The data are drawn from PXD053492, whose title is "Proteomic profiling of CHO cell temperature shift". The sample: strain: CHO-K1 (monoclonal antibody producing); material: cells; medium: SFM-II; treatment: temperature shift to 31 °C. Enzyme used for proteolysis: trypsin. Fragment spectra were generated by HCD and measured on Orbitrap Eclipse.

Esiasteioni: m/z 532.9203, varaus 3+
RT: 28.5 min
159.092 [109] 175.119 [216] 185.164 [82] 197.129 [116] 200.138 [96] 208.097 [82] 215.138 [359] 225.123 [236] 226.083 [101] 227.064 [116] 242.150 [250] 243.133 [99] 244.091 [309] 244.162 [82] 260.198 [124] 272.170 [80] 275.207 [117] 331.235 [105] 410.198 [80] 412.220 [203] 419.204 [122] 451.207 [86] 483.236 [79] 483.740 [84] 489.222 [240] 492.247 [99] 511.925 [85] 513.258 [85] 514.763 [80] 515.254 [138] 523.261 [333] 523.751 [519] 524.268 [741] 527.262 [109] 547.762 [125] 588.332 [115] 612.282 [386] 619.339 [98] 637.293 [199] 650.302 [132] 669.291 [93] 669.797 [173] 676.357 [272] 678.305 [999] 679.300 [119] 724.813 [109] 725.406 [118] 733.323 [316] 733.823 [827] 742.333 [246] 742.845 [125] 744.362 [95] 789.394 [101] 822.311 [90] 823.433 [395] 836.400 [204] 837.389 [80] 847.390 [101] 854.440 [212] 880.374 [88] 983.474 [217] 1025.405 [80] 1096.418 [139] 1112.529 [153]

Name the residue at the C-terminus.
K, lysine.

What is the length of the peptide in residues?
Residue count: 13.

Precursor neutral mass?
That works out to 1595.739 Da: (m/z − 1.00728) × 3.

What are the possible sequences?
LQDQEEEHQEALK (99%)

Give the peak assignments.
b2-17 (225.123); b2 (242.150); internal QD (244.091); y2 (260.198); y3 (331.235); y7-17^2 (419.204); y8-18^2 (483.236); y8-18^2 M+1 (483.740); y8^2 (492.247); y9-18^2 (547.762); y5 (588.332); y10-17^2 (612.282); b11^2 (669.291); y11-17^2 (669.797); y11^2 (678.305); y6 (725.406); y12-18^2 (733.323); y12-17^2 (733.823); y12^2 (742.333); y7 (854.440); y8 (983.474); y9 (1112.529)

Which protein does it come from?
Sperm-associated antigen 5 isoform X3 (Spag5, A0A9J7GEY7), residues 1017 to 1029 (shared; other genes: 2).

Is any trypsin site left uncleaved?
The peptide contains none.

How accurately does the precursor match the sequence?
theoretical_mz=532.9215; error=-2.3 ppm.